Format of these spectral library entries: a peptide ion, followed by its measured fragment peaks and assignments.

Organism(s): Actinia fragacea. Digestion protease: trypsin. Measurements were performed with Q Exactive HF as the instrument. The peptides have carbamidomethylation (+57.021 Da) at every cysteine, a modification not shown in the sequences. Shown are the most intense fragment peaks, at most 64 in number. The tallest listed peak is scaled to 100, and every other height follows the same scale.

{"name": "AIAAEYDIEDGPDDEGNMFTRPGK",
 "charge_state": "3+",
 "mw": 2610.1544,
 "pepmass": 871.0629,
 "mz": [102.055, 115.086, 129.102, 130.065, 136.076, 143.081, 157.133, 175.118, 183.149, 185.128, 200.138, 201.086, 211.111, 211.142, 228.134, 230.112, 256.165, 272.123, 283.128, 288.133, 298.118, 301.186, 316.127, 327.202, 343.160, 390.128, 445.169, 456.246, 457.286, 479.175, 490.263, 550.214, 558.333, 649.768, 705.401, 760.839, 761.340, 818.351, 873.871, 882.870, 939.417, 939.914, 996.932, 1007.502, 1078.461, 1088.394, 1134.481, 1136.548, 1143.482, 1178.501, 1179.499, 1206.013, 1214.011, 1251.592, 1298.528, 1311.581, 1312.593, 1427.552, 1463.650, 1493.769, 1520.680, 1635.691, 1636.688, 1764.722],
 "h": [13, 9, 11, 8, 15, 21, 100, 11, 12, 75, 8, 8, 26, 7, 11, 14, 52, 19, 9, 11, 27, 27, 15, 27, 12, 8, 10, 9, 11, 12, 14, 14, 11, 66, 14, 22, 25, 23, 12, 18, 12, 22, 27, 20, 22, 30, 9, 21, 13, 11, 22, 9, 20, 11, 68, 7, 8, 15, 12, 10, 37, 12, 17, 9],
 "label": ["imm. E", "AA-CO internal", "y1-H2O", "", "imm. Y", "AA internal", "a2", "", "", "b2", "", "AE internal", "", "", "", "", "b3", "AAE internal", "", "", "", "y3", "", "b4", "", "", "", "b5", "y4", "AEYD internal", "", "", "y5", "", "y6", "y14 2+", "y14 2+ M+1", "y15 2+", "y16-H2O 2+", "y16 2+", "y17 2+", "y17 2+ M+1", "y18 2+", "y9", "y19 2+", "", "y20-NH3 2+", "y10", "", "y21 2+", "", "", "y22 2+", "", "", "", "", "", "y13", "", "y14", "y15", "y15 M+1", "y16"]}
ID confidence: secure, 99%

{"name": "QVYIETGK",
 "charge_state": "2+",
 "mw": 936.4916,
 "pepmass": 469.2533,
 "mz": [101.071, 102.055, 110.071, 119.049, 120.081, 129.102, 130.065, 130.086, 132.080, 133.042, 136.075, 141.102, 147.043, 147.112, 155.081, 155.117, 175.118, 182.128, 183.112, 186.123, 187.086, 197.128, 200.138, 201.122, 204.133, 207.112, 210.124, 211.107, 215.138, 216.113, 225.123, 228.133, 229.118, 244.107, 249.159, 274.186, 277.153, 304.160, 305.181, 307.142, 369.222, 373.185, 374.169, 404.699, 416.212, 434.223, 435.196, 441.316, 460.245, 467.171, 486.269, 536.211, 547.306, 565.243, 581.301, 615.310, 661.354, 676.276, 693.294, 702.411, 710.262, 710.371, 808.388, 876.344],
 "h": [7, 13, 22, 4, 23, 33, 5, 11, 8, 6, 100, 9, 4, 22, 4, 5, 19, 31, 39, 8, 6, 12, 25, 11, 20, 13, 18, 4, 10, 8, 4, 7, 4, 5, 18, 4, 7, 4, 33, 6, 4, 12, 4, 7, 21, 34, 5, 7, 32, 6, 6, 4, 28, 6, 7, 10, 4, 5, 20, 6, 6, 42, 5, 6],
 "label": ["a1", "imm. E", "", "", "", "y1-H2O", "", "y1-NH3", "", "", "imm. Y", "", "", "y1", "", "", "", "", "", "y2-H2O", "", "", "a2", "", "y2", "", "b2-H2O", "b2-NH3", "", "", "", "b2", "", "", "YI-CO internal", "", "YI internal", "", "y3", "", "", "b3-H2O", "b3-NH3", "", "y4-H2O", "y4", "", "", "parent-H2O 2+", "", "b4-H2O", "", "y5", "", "", "b5-H2O", "", "", "", "", "", "y6", "", ""]}
ID confidence: secure, 99%

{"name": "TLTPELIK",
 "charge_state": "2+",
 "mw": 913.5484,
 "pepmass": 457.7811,
 "mz": [101.071, 102.055, 110.071, 120.081, 129.102, 130.086, 136.075, 143.118, 147.112, 155.117, 159.112, 162.091, 171.112, 173.128, 175.119, 183.112, 187.107, 187.144, 193.097, 197.091, 199.107, 200.139, 201.123, 207.112, 210.306, 215.102, 215.138, 219.112, 227.102, 228.133, 251.149, 260.196, 261.155, 268.165, 283.143, 288.203, 294.181, 296.160, 300.191, 328.149, 340.185, 373.280, 374.239, 380.191, 389.184, 416.260, 441.233, 453.271, 502.322, 531.287, 540.221, 554.316, 599.374, 602.323, 617.365, 620.295, 656.397, 662.323, 679.350, 681.268, 682.412, 684.403, 700.422, 751.336],
 "h": [7, 6, 8, 26, 24, 14, 25, 6, 29, 3, 6, 3, 5, 11, 20, 3, 4, 100, 5, 4, 4, 4, 6, 34, 4, 5, 31, 6, 6, 5, 5, 9, 6, 10, 13, 3, 9, 5, 7, 7, 12, 5, 4, 4, 6, 9, 13, 5, 4, 10, 7, 5, 26, 35, 7, 9, 4, 4, 14, 5, 4, 3, 36, 5],
 "label": ["", "imm. E", "", "", "y1-H2O", "y1-NH3", "", "", "y1", "", "", "", "", "", "", "", "", "a2", "", "", "", "", "", "", "", "", "b2", "", "", "", "", "y2", "", "", "", "", "", "", "y5 2+", "TPE internal", "PEL internal", "y3", "", "", "", "", "LTPE internal", "PELI internal", "y4", "", "", "", "y5", "", "", "", "", "", "", "", "y6-H2O", "", "y6", ""]}
ID confidence: secure, 99%

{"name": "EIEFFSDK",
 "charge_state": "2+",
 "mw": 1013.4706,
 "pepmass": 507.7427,
 "mz": [102.055, 110.071, 120.081, 129.066, 129.102, 130.086, 133.043, 136.075, 147.112, 157.133, 170.117, 175.119, 182.081, 185.128, 185.164, 197.128, 201.123, 210.271, 210.283, 213.159, 215.139, 217.133, 219.149, 225.123, 226.117, 227.174, 231.112, 235.107, 235.144, 243.133, 244.129, 244.165, 248.623, 249.122, 249.159, 259.108, 262.139, 267.148, 277.118, 277.154, 281.221, 288.202, 295.144, 295.164, 326.170, 326.243, 331.161, 332.123, 349.171, 350.134, 354.165, 378.180, 406.175, 424.185, 478.227, 493.206, 496.237, 501.231, 625.296, 643.306, 754.338, 772.349, 803.359, 963.389],
 "h": [34, 2, 71, 16, 15, 8, 3, 11, 23, 8, 3, 4, 18, 4, 53, 81, 3, 3, 3, 100, 66, 2, 3, 22, 3, 5, 12, 3, 3, 10, 3, 3, 2, 7, 5, 4, 23, 6, 10, 3, 3, 5, 5, 71, 3, 9, 7, 3, 65, 4, 16, 2, 5, 2, 6, 2, 53, 3, 2, 42, 22, 46, 4, 7],
 "label": ["a1", "", "imm. F", "", "y1-H2O", "y1-NH3", "", "", "y1", "", "", "", "", "", "", "", "", "", "", "", "a2", "", "", "b2-H2O", "", "", "", "FS internal", "", "b2", "y2-H2O", "", "y4 2+", "EF-CO internal", "", "EF-H2O internal", "y2", "FF-CO internal", "EF internal", "", "", "", "FF internal", "", "", "", "y3-H2O", "FSD-H2O internal", "y3", "FSD internal", "b3-H2O", "", "EFF-H2O internal", "EFF internal", "y4-H2O", "", "y4", "b4-H2O", "y5-H2O", "y5", "y6-H2O", "y6", "", ""]}
ID confidence: secure, 99%